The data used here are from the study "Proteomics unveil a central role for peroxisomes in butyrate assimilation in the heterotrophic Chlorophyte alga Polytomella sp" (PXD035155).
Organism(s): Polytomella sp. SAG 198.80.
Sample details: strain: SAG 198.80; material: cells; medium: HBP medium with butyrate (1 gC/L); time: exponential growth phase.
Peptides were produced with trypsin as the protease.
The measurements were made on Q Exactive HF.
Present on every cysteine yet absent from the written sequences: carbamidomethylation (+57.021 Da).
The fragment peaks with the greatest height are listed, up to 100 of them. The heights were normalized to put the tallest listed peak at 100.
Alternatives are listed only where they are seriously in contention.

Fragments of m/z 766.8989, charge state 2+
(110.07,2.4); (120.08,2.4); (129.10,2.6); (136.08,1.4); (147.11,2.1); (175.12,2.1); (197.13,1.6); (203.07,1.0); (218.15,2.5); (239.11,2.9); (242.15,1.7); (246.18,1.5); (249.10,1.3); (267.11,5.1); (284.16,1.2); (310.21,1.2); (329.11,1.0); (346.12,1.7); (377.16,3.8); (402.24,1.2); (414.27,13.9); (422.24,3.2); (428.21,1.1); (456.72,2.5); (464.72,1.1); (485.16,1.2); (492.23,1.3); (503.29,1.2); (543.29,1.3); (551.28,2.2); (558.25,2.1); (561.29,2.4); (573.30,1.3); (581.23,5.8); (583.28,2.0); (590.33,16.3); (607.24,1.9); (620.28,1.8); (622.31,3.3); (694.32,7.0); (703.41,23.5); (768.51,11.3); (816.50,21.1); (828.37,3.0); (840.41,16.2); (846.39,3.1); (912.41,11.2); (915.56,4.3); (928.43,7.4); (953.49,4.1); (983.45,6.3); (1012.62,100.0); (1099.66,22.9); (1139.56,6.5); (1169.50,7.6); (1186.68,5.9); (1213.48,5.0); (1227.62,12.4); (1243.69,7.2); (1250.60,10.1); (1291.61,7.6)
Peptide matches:
- SDSGSSPVIISTINR	near certain, 99%
Modifications: none; Chemical formula: C63H109N19O25; Precursor mass error: -0.6 ppm
Ion assignments:
175.12	y1
197.13	int. PV
203.07	b2
284.16	int. SPV
310.21	int. PVI
329.11	b4-H2O
402.24	y3
503.29	y4
573.30	y5-NH3
590.33	y5
703.41	y6
816.50	y7
915.56	y8
1012.62	y9
1099.66	y10
1186.68	y11
1243.69	y12
Apparently also in the isolation window: HEQGEIFAAEGFAK (2+), giving y1 147.11, y2 218.15, b2 267.11, y4 422.24, y5 551.28, b5 581.23, b6 694.32, b8 912.41